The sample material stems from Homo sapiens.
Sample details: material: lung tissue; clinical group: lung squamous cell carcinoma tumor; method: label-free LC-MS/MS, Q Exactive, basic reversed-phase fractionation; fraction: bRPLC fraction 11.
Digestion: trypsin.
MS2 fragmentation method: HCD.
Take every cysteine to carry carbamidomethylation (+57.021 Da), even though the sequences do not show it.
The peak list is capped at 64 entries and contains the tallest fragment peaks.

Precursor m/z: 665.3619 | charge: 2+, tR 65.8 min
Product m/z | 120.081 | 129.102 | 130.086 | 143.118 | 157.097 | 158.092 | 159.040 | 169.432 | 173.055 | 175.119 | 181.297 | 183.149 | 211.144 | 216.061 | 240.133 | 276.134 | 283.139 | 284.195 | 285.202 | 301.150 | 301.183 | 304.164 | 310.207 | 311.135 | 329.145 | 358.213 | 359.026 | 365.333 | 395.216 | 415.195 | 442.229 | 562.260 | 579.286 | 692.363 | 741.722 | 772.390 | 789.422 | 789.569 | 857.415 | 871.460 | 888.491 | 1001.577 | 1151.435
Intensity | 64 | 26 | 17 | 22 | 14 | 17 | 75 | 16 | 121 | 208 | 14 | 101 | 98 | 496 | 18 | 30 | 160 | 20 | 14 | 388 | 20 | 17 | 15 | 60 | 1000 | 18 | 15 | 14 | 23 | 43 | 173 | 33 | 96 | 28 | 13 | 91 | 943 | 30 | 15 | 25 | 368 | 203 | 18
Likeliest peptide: (+43.01)-DGLIVPIFQER (99%)
PTMs: carbamylation on the N-terminus
Precursor error: +0.3 ppm
Cleavages seen: 8 of 10
Taxon: Homo sapiens
Observed mass: 1328.709 Da
Order not shown by the fragments: P6-I7, F8-Q9
Fragment assignments:
mz,ion
329.145,b3
789.422,y6
216.061,b2
301.150,a3
888.491,y7
175.119,y1
1001.577,y8
442.229,b4
183.149,PI-CO internal
211.144,PI internal
579.286,y4
772.390,y6-NH3
159.040,b1
120.081,Imm-F
311.135,b3-H2O
415.195,y3-NH3
562.260,y4-NH3
276.134,FQ internal
871.460,y7-NH3
395.216,y6²⁺
284.195,GLI internal
358.213,PIF internal
158.092,y1-NH3
304.164,y2